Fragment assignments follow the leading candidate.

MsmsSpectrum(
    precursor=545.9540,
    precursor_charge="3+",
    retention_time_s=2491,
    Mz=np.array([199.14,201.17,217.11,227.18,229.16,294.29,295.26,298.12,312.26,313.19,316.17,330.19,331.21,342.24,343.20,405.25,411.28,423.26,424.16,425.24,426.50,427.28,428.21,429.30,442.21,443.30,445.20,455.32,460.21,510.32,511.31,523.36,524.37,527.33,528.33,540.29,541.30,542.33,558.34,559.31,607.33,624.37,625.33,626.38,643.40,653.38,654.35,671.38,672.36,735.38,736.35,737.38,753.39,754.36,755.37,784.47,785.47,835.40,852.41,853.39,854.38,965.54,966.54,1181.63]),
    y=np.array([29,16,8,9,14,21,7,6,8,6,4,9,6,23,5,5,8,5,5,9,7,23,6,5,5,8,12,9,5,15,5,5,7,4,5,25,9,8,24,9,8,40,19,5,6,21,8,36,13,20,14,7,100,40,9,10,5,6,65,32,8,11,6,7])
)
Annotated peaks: y2 (294.29); y3 (423.26); y4 (510.32); y5 (624.37); y6 (753.39); y7 (852.41); y8 (965.54); y10 (1181.63); b2 (227.18); b3 (342.24); b4 (455.32); b6 (671.38); b7 (784.47); b8++ (442.21); y3-H2O (405.25); y6-H2O (735.38); y7-NH3 (835.40); b5-H2O (524.37); b6-H2O (653.38); a2 (199.14); a6 (643.40); parent-H2O+++ (540.29); y4 isotope (511.31); y5 isotope (625.33); b6-H2O isotope (654.35); b6 isotope (672.36); y6 isotope (754.36); b7 isotope (785.47); y7 isotope (853.39); y8 isotope (966.54)
Candidate: LIDLSEIVENSEFK
How sure: 99%
Competing matches: none close
Formula: C73H118N16O26
Precursor error: -0.1 ppm
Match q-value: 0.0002
Observed mass: 1634.840 Da
Residues whose order the peaks leave open: S5-E6, F13-K14

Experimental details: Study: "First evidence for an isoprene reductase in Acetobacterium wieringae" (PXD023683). The sample: organism: enrichment culture (Acetobacterium wieringae and Comamonas sp.); material: cells; medium: H2/bicarbonate minimal medium; treatment: no isoprene; time: 10 days. Protein cleavage by trypsin. Measured on Orbitrap Fusion Lumos (HCD). MS2 resolution: low (0.5 m/z tolerance).